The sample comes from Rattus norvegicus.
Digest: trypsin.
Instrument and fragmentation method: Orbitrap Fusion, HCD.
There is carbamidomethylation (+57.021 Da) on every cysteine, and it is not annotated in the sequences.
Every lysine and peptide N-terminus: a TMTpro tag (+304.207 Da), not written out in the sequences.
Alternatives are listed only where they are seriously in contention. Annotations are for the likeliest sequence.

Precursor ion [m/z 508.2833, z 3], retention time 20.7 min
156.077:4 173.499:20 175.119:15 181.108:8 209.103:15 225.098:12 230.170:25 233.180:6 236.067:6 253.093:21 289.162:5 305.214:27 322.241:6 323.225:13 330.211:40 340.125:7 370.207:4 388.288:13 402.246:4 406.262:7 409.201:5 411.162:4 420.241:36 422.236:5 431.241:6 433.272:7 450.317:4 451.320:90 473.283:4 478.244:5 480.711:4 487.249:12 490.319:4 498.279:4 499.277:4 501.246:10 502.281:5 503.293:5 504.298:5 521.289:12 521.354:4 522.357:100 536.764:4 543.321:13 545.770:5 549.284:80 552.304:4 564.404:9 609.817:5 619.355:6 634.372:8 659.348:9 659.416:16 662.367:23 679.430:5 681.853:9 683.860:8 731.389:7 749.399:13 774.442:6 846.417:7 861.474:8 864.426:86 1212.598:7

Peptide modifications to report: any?
The answer is no.

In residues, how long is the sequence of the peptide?
Peptide length = 8 residues.

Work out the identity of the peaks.
522.357 y2; 451.320 y1; 864.426 b5; 549.284 b2; 330.211 y3++; 420.241 b1; 305.214 whole tag; 662.367 b3; 253.093 internal DH; 659.416 y3; 209.103 internal HA; 749.399 b4; 521.289 a2; 225.098 internal DH-CO; 501.246 b6++; 861.474 y5; 634.372 a3; 181.108 internal HA-CO; 731.389 b4-H2O; 340.125 internal SDH; 846.417 b5-H2O; 431.241 y5++; 774.442 y4; 502.281 parent-H2O+++; 422.236 y5-H2O++; 552.304 y7++; 536.764 b7++; 411.162 internal SDHA

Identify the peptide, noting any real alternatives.
DEISDHAK
Match probability: 0.99
Alternative assignments: -

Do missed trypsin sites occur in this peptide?
No missed cleavages.

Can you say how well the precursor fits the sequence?
Compared with the calculated m/z (508.2834), the error amounts to -0.2 ppm.

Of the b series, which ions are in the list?
b1, b2, b3, b4, b5, b6 and b7.